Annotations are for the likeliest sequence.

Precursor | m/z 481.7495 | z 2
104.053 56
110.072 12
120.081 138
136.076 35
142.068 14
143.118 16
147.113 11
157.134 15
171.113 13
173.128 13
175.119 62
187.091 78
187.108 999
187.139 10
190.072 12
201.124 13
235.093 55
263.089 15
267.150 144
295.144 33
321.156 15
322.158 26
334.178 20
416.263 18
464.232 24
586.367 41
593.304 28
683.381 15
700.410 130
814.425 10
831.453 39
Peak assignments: 175.12: y1; 416.26: y3; 586.37: y5; 700.41: y6; 831.45: y7; 263.09: b2; 683.38: y6-NH3; 814.43: y7-NH3; 235.09: a2; 104.05: immonium M
Sequence: MMNGIQLR - 0.99
Chemical formula: C39H71N13O11S2
Theoretical neutral mass: 961.4837 Da
Precursor mass error: +0.7 ppm
Share of listed intensity explained: 21%
Backbone bonds with an ion: 5 of 7
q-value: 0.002

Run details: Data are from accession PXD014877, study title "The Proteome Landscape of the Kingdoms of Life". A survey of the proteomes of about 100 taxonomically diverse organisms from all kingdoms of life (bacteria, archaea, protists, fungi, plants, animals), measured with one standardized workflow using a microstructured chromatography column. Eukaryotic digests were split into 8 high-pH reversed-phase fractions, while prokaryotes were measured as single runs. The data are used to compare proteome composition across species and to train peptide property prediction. Sample conditions: organism: Gallus gallus; fraction: high-pH fraction 7. Proteins were digested with trypsin. Mass spectrometer Q Exactive, fragmentation HCD.